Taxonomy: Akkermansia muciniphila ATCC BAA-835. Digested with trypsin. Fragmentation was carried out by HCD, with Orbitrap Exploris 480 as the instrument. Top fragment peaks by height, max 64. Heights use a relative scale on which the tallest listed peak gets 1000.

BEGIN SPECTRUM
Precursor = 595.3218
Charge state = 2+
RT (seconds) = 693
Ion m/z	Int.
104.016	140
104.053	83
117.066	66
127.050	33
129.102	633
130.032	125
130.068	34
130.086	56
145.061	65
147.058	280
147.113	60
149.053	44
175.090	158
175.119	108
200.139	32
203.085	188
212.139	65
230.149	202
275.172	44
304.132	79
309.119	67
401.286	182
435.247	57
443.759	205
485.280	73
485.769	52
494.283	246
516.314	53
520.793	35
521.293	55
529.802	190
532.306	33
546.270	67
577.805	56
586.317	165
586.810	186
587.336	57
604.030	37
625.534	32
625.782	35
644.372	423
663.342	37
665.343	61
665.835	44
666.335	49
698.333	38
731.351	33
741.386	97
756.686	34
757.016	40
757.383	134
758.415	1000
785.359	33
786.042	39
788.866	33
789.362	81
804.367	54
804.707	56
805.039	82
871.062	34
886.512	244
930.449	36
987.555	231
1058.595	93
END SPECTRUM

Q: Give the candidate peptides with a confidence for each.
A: MATKNGADIIR, probability 99%

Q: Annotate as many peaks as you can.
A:
104.05  Imm-M
175.09  a2
175.12  y1
203.09  b2
212.14  internal TK-H2O
230.15  internal TK
304.13  b3
401.29  y3
435.25  y8-NH3(2+)
443.76  y8(2+)
485.28  y9-H2O(2+)
485.77  y9-NH3(2+)
494.28  y9(2+)
516.31  y4
520.79  y10-H2O(2+)
521.29  y10-NH3(2+)
529.80  y10(2+)
546.27  b5
586.32  precursor-H2O(2+)
586.81  precursor-NH3(2+)
644.37  y6
741.39  y7-NH3
758.42  y7
789.36  b8
886.51  y8
987.56  y9
1058.60  y10

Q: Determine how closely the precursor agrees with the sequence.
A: The calculated m/z equals 595.3215; accordingly, the error equals +0.5 ppm.

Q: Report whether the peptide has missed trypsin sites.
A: 1 (after K4).

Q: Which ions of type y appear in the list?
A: y1, y3, y4, y6, y7, y8, y9 and y10.